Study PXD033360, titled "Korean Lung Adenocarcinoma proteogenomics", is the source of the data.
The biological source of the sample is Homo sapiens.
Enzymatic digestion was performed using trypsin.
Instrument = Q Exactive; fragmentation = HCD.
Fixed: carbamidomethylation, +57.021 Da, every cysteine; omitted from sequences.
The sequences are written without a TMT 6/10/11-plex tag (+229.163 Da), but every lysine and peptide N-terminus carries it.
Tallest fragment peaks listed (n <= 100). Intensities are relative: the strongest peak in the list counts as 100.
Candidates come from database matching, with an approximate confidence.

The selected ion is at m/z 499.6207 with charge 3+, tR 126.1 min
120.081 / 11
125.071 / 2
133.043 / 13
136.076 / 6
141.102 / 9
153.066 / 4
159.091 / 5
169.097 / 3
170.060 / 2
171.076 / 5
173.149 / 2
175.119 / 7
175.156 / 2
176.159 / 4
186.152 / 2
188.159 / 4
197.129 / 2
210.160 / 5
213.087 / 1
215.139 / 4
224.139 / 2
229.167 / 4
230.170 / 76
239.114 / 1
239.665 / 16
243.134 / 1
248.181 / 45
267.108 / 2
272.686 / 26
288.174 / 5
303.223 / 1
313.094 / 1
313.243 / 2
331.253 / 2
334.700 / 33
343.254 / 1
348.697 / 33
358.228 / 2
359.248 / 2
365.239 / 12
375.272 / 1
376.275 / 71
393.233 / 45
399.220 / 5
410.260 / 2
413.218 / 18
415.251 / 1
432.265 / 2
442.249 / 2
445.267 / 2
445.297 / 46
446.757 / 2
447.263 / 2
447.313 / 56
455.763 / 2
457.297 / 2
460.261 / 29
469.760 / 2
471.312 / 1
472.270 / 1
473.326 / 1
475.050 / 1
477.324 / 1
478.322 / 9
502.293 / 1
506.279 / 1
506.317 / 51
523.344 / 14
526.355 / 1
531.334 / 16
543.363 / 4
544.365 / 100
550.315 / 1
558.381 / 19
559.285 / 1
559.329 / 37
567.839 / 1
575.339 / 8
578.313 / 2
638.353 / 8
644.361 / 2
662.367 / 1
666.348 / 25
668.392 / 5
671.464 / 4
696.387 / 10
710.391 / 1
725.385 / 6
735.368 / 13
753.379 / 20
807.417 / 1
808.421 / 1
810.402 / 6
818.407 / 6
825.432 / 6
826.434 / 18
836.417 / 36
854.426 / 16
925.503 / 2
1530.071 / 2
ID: YICSTVPAK (prob. 99%)
Calculated mass: 1495.8474 Da
Precursor error: -4.8 ppm
Matched intensity: 56%
Backbone bonds with an ion: 8 of 8
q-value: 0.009
Organism: Homo sapiens
Precursor neutral mass: 1495.840 Da
Residues the ladder does not order: none
Assigned peaks: 133.043 immonium C(cam), 136.076 immonium Y, 141.102 int. PA-CO, 169.097 int. PA, 197.129 int. VP, 230.170 intact tag, 272.686 y(3)²⁺, 359.248 y(1)-NH3, 365.239 a(1), 376.275 y(1), 393.233 b(1), 447.313 y(2), 478.322 a(2), 506.317 b(2), 526.355 y(3)-H2O, 544.365 y(3), 638.353 a(3), 666.348 b(3), 725.385 a(4), 735.368 b(4)-H2O, 753.379 b(4), 826.434 a(5), 836.417 b(5)-H2O, 854.426 b(5)